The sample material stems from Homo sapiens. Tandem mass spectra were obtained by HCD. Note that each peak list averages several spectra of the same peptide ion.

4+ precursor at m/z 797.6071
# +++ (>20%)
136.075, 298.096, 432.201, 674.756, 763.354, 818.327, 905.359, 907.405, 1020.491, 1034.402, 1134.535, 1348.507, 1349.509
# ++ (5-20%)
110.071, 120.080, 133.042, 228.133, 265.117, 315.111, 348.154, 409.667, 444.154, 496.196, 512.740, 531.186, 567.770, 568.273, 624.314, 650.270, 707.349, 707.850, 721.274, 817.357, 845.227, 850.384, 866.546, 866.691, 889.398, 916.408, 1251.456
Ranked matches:
#1 C(+57.02)HPTPGLSGINLTTYVQPGC(+57.02)ESPC(+57.02)EPRC(+57.02), probability 0.99
PTMs: carbamidomethylation on C1, carbamidomethylation on C20, carbamidomethylation on C24 and carbamidomethylation on C28
Monoisotopic mass: 3186.3991 Da
Matched intensity: 88%
Bonds covered: 16 of 27
Protein match: Keratin-associated protein 3-1 (KRTAP3-1, Q9BYR8)
Protein positions: 71-98
Annotation: 110.071 (imm. H) | 133.042 (a1) | 136.075 (imm. Y) | 228.133 (IN internal) | 265.117 (TY internal) | 298.096 (b2) | 315.111 (PGC(+57.02) internal) | 409.667 (y6++) | 432.201 (y3) | 444.154 (PGC(+57.02)E internal) | 496.196 (b4) | 531.186 (PGC(+57.02)ES internal) | 567.770 (b11++) | 568.273 (b11++ M+1) | 624.314 (b12++) | 650.270 (b6) | 674.756 (y11++) | 721.274 (y5) | 763.354 (b7) | 818.327 (y6) | 850.384 (b8) | 889.398 (b9-H2O) | 905.359 (y7) | 907.405 (b9) | 1020.491 (b10) | 1034.402 (y8) | 1134.535 (b11) | 1251.456 (y10) | 1348.507 (y11) | 1349.509 (y11 M+1)